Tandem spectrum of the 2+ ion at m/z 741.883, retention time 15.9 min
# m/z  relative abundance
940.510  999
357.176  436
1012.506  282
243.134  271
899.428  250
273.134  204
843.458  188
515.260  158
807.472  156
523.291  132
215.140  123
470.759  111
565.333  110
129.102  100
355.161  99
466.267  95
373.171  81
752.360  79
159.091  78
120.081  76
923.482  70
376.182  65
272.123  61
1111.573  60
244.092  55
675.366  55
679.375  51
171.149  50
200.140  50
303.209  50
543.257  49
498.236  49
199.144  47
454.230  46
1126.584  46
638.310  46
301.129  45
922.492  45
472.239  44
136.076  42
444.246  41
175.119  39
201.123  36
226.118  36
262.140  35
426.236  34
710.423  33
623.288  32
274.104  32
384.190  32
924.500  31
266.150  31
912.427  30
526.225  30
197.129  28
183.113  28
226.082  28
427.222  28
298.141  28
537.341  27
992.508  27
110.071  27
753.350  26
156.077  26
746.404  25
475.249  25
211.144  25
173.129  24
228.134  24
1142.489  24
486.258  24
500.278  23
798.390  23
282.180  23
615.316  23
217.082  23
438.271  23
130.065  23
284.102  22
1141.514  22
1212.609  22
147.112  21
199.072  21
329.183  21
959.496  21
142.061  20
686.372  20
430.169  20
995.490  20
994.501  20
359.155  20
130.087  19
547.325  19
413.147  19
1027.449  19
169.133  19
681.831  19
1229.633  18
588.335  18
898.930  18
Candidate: LENWPPASLVNKD
Confidence: secure
Also possible: -
Modified residues: none | Formula: C67H103N17O21 | Monoisotopic mass: 1481.7514 Da | Intensity explained: 53% | Cleavages seen: 10 of 12 | Residues whose order the peaks leave open: L1-E2, K12-D13
Peak assignments: Imm-W at 159.091, SL-CO internal at 173.129, SL-H2O internal at 183.113, SL internal at 201.123, a2 at 215.140, EN-H2O internal at 226.082, b2 at 243.134, EN internal at 244.092, y2 at 262.140, PPA internal at 266.150, NW-CO internal at 273.134, NW internal at 301.129, a3 at 329.183, b3 at 357.176, y3-NH3 at 359.155, y3 at 376.182, ENW internal at 430.169, y9^2 at 470.759, y4 at 475.249, a4 at 515.260, b4-NH3 at 526.225, b4 at 543.257, PPASLV internal at 565.333, y5 at 588.335, b5-NH3 at 623.288, y6 at 675.366, y7 at 746.404, y8 at 843.458, y9-H2O at 922.492, y9-NH3 at 923.482, y9 at 940.510, y10 at 1126.584
Probably co-isolated: VGDTVIFNDGYGVK (2+, m/z 742.37): y1 at 147.112, b3 at 272.123, b4 at 373.171, y4 at 466.267, b5 at 472.239, y5 at 523.291, y6 at 638.310, y7 at 752.360, y8 at 899.428, y9 at 1012.506, y10 at 1111.573

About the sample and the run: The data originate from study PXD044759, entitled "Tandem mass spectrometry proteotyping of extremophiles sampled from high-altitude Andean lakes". Recorded for this sample: organism: unclassified Chromatiaceae bacterium; strain: isolate SS13; material: cells. Digestion was done with trypsin. Spectra from Q Exactive HF.